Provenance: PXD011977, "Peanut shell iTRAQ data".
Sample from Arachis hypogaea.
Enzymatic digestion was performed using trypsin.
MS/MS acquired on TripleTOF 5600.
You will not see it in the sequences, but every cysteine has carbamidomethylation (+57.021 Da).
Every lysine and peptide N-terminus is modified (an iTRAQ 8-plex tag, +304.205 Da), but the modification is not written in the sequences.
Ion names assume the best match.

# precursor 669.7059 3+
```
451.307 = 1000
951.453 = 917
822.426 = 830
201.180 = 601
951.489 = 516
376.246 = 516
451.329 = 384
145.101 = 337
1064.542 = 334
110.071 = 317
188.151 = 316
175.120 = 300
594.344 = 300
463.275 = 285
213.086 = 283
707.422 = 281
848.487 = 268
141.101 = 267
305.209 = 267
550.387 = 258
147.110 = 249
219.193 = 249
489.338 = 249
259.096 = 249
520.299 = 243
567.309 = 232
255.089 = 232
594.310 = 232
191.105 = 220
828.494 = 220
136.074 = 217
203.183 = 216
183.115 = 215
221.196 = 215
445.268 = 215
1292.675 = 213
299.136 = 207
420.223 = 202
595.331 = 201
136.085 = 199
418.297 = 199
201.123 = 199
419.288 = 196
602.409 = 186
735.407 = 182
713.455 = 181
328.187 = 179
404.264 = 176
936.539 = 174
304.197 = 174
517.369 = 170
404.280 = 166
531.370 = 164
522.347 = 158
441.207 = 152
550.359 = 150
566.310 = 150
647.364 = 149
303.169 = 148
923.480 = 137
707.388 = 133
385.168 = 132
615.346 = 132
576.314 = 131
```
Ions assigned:
* 175.120 = y_1
* 936.539 = y_8
* 1292.675 = y_12
* 418.297 = b_1
* 489.338 = b_2
Peptide: LALLPDGSPSGLFFIR, probability 0.90
Theoretical neutral mass: 2006.1508 Da
Mass error: -27.3 ppm
Explained intensity: 7%
Cleavages seen: 5 of 15
Neutral mass: 2006.096 Da
Stretches of unproven order: P5-S8, P9-I15